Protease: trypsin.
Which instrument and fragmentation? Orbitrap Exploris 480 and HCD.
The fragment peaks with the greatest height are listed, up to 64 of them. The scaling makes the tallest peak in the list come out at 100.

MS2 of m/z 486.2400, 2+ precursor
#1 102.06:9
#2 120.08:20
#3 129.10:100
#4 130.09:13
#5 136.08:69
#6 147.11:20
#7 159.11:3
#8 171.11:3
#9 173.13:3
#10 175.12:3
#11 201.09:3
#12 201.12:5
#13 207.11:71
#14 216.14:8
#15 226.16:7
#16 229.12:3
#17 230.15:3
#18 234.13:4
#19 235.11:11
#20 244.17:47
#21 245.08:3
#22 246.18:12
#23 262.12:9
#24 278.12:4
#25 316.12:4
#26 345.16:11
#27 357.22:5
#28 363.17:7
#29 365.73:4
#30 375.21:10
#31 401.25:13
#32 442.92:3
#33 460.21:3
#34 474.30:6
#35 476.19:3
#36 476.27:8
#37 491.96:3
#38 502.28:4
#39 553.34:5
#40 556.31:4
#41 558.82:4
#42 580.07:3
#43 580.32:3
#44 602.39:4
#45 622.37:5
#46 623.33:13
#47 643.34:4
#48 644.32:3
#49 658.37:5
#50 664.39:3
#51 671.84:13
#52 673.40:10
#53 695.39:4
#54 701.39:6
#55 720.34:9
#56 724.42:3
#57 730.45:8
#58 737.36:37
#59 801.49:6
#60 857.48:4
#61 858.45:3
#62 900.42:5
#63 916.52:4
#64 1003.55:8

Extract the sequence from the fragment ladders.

From precursor m/z 486.2400 and charge 2+, the neutral mass comes to 970.465 Da.

y ladder, starting at 19.018 for water plus a proton, read from the C-terminus:
y1 147.11: +128.09 = K
y2 244.17: +97.06 = P
y3 375.21: +131.04 = M
y5 623.33: +248.12 = tentatively F + T, order unknown
y6 737.36: +114.03 = N
y7 900.42: +163.06 = Y
End of the y ladder to MH+: 71.05 = A

What the steps support is AYN[248.12 Da]MPK; they leave the rest open.

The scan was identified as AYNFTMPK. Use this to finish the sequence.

248.12 = FT (calculated 248.116)
Calculated mass 970.458 Da; observed 970.465 Da.

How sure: near certain
Fragment ions:
120.08: Imm-F
129.10: y1-H2O+
130.09: y1-NH3+
136.08: Imm-Y
147.11: y1+
207.11: a2+
226.16: y2-H2O+
234.13: internal NF-CO
235.11: b2+
244.17: y2+
262.12: internal NF
278.12: internal YN
345.16: internal NFT-H2O
363.17: internal NFT
375.21: y3+
623.33: y5+
720.34: y6-NH3+
737.36: y6+
900.42: y7+